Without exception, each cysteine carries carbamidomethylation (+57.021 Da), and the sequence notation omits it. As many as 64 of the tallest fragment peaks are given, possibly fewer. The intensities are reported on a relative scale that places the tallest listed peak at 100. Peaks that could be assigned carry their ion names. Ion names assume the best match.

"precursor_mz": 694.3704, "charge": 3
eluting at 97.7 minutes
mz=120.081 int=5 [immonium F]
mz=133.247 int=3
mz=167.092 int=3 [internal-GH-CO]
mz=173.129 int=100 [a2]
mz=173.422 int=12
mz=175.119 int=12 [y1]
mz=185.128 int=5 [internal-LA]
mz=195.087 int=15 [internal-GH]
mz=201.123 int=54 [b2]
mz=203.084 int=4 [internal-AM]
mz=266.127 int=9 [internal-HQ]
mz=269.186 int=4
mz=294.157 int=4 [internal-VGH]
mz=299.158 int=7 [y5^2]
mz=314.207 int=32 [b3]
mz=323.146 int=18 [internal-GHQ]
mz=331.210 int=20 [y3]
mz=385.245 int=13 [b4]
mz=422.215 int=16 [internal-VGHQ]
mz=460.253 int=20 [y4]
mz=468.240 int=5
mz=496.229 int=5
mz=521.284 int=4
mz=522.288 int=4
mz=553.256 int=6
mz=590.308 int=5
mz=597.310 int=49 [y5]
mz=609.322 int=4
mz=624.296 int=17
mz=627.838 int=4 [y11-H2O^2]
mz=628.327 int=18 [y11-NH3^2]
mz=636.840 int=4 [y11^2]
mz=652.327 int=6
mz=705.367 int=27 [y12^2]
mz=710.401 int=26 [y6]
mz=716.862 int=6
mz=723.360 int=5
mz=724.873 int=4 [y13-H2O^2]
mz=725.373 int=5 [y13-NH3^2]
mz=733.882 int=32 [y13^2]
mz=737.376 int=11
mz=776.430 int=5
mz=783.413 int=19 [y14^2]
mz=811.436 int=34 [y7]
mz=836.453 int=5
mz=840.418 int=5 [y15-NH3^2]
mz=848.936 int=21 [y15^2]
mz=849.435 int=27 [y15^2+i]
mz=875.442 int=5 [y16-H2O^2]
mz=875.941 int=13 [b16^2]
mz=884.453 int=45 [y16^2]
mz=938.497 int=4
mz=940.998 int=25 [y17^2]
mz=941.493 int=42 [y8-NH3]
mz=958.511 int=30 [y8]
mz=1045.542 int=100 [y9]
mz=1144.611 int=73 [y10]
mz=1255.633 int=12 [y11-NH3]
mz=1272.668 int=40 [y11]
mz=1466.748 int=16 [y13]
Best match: SLLAMVGHQVSFTLHEGVR
How sure: high
Other candidates: none
PTMs: none | Calculated monoisotopic mass: 2080.0888 Da | Error: +0.3 ppm | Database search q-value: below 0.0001 | Protein: Gem-associated protein 7 (GEMIN7, Q9H840) | Protein positions: 69-87 | Taxon: Homo sapiens | Neutral mass: 2080.089 Da | Order not fixed by the main ion series: S1-L2, G17-V18

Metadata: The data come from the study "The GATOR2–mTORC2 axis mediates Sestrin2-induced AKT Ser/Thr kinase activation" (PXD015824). Organism of origin: Homo sapiens. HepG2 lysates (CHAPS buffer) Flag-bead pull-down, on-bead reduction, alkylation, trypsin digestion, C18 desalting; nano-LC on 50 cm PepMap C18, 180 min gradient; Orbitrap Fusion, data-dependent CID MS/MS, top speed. Protease: trypsin. How were the spectra acquired? On Orbitrap Fusion, using HCD.